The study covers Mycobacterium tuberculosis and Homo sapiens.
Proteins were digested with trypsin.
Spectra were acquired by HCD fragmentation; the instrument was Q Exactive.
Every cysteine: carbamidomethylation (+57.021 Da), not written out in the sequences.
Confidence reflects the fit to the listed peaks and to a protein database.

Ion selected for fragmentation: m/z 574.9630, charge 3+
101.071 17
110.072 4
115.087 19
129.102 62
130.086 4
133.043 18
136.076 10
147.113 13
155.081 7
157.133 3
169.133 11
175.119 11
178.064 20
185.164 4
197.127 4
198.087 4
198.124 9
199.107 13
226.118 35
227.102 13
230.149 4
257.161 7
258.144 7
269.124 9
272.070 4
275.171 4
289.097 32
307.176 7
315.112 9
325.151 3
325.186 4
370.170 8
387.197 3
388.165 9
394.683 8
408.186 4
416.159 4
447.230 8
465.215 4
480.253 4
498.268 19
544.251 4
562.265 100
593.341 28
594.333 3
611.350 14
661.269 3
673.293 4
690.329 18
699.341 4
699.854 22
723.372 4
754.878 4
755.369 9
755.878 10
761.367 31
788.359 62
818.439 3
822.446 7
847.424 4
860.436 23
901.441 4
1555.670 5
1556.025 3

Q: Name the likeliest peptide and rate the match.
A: VPQPGNTKIPEPGCTK [99%]

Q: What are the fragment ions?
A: {"101.071": "Imm-Q", "129.102": "y(1)-H2O", "130.086": "y(1)-NH3", "133.043": "Imm-C(cam)", "147.113": "y(1)", "169.133": "a(2)", "197.127": "b(2)", "230.149": "y(2)-H2O", "269.124": "int(PGN)", "307.176": "b(3)-H2O", "315.112": "int(PGC)", "325.186": "b(3)", "370.170": "int(PGNT)", "394.683": "y(7)++", "408.186": "y(3)", "416.159": "int(PGCT)", "465.215": "y(4)", "498.268": "int(PGNTK)", "544.251": "y(5)-H2O", "562.265": "y(5)", "611.350": "int(PGNTKI)", "673.293": "y(6)-H2O", "699.854": "y(13)++", "754.878": "y(14)-H2O++", "755.369": "y(14)-NH3++", "755.878": "y(14)-NH3++ M+1", "788.359": "y(7)", "822.446": "b(8)", "901.441": "y(8)"}